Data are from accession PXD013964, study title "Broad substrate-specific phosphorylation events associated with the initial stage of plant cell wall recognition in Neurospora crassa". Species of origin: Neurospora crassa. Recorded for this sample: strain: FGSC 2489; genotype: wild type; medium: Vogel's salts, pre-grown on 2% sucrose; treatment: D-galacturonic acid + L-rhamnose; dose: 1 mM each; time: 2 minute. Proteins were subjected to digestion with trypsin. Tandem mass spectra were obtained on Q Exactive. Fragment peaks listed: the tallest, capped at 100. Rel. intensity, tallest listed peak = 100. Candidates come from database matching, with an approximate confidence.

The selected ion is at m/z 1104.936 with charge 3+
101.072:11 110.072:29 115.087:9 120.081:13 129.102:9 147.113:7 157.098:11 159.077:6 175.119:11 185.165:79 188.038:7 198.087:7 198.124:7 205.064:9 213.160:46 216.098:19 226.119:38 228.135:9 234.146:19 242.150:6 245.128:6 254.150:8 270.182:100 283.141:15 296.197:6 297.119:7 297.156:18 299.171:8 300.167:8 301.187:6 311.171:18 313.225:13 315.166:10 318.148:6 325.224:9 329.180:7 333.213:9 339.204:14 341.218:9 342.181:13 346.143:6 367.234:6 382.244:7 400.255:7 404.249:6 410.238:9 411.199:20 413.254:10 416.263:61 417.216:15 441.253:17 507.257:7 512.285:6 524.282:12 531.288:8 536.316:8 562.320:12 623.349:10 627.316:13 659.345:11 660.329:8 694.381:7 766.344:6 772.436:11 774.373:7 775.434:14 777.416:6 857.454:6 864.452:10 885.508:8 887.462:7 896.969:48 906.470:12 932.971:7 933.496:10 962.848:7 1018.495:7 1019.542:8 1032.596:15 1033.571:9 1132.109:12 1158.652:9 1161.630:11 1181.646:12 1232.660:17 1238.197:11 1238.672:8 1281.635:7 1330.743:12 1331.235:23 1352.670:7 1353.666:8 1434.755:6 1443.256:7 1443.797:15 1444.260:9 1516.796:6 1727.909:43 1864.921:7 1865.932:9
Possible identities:
1. IVGASPQGQLVATILHPNGNIAEFLLQDGLAR [0.99]
Chemical formula: C148H242N42O44 | Matched intensity: 59% | Bonds covered: 19 of 31 | Protein match: Probable endonuclease LCL3 (NCU02134, Q7SE42) | Protein positions: 242-273 | Organism: Neurospora crassa | Neutral mass: 3311.786 Da
Fragment assignments: 101.072 = Q immonium; 110.072 = H immonium; 120.081 = F immonium; 129.102 = int VG-CO; 157.098 = int VG; 159.077 = int AS; 175.119 = y1; 185.165 = a2; 198.087 = int GAS-H2O; 198.124 = int PQ-CO; 213.160 = b2; 216.098 = int GAS; 226.119 = int PQ; 228.135 = int NI; 242.150 = int QL; 270.182 = b3; 283.141 = int PQG; 299.171 = int GQL; 313.225 = a4; 315.166 = int VGAS; 341.218 = b4; 410.238 = b5-H2O; 411.199 = int PQGQ; 416.263 = y4; 524.282 = int PQGQL; 531.288 = y5; 623.349 = int PQGQLV; 659.345 = y6; 772.436 = y7; 864.452 = y16++; 885.508 = y8; 932.971 = y17++; 1032.596 = y9; 1033.571 = b11-NH3; 1132.109 = y21++; 1161.630 = y10; 1181.646 = y22++; 1232.660 = y11; 1238.197 = y23++; 1330.743 = y25++; 1331.235 = y25++ isotope; 1434.755 = y27-NH3++; 1516.796 = y14; 1727.909 = y16